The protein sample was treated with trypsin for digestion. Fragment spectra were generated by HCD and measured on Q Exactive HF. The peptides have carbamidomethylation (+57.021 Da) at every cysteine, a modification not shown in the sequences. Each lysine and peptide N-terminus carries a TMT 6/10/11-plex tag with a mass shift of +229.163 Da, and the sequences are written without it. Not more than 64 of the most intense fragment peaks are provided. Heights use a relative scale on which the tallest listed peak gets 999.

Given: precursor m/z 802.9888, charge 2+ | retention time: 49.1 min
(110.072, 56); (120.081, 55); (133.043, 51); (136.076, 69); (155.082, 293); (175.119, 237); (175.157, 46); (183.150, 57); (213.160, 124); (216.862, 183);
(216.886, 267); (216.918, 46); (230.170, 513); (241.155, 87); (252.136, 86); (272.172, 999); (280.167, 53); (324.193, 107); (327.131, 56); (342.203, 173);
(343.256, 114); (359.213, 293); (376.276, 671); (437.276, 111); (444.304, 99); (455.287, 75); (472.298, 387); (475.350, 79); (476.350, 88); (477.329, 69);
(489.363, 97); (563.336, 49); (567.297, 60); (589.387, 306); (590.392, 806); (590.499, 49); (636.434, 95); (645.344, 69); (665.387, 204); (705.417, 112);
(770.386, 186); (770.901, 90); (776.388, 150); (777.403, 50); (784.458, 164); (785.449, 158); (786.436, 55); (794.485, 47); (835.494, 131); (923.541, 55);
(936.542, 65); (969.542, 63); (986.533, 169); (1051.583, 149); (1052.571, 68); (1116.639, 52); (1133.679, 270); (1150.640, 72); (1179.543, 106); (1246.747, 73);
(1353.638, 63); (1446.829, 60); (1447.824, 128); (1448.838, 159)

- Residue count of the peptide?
  Residue count: 10.

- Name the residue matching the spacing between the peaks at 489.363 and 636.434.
  Peak-to-peak difference 147.071; matches phenylalanine (F), residue mass 147.068.

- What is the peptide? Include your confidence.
  ELPLSAEFLK [high]

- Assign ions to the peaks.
  imm(F) = 120.081, tag ion = 230.170, b1 = 359.213, y1 = 376.276, a2 = 444.304, b2 = 472.298, y2 = 489.363, y3 = 636.434, y6 = 923.541, b7 = 969.542, y8 = 1133.679